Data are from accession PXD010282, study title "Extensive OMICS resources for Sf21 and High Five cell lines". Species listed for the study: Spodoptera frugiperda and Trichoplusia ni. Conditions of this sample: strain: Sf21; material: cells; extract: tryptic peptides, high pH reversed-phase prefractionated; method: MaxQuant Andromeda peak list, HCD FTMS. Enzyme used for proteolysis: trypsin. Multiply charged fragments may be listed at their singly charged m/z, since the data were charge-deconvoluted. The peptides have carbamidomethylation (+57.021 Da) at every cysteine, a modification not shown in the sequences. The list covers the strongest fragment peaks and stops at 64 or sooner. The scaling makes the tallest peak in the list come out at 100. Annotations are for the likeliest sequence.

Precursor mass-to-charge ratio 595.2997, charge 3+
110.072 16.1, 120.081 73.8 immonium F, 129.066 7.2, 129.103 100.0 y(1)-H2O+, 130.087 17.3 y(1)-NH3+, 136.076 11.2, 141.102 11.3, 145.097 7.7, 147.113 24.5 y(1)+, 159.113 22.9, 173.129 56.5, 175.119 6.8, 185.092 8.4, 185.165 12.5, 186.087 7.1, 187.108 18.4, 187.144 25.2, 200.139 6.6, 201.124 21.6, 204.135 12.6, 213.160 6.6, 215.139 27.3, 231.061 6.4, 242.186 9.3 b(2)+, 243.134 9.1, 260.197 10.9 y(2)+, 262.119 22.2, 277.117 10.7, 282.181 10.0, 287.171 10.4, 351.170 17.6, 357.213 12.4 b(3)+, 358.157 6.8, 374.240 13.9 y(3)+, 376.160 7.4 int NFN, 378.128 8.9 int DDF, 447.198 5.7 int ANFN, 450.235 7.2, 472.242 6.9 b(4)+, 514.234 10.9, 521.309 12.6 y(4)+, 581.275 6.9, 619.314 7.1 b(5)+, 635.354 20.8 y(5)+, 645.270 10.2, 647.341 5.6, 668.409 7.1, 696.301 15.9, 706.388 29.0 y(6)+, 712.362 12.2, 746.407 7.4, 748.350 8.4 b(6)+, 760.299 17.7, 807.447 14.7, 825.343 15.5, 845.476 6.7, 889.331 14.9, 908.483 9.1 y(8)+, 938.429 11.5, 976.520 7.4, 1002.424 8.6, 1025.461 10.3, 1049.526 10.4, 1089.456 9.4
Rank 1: LKDDFEQTTANFNIK
Estimated confidence: firm, 99%
Other contenders: n/a
Mods: none | Chemical formula: C79H122N20O27 | Calculated mass: 1782.8788 Da | Mass error: -0.9 ppm | Explained intensity: 39% | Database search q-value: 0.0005 | Measured neutral mass: 1782.877 Da | Stretches of unproven order: L1-K2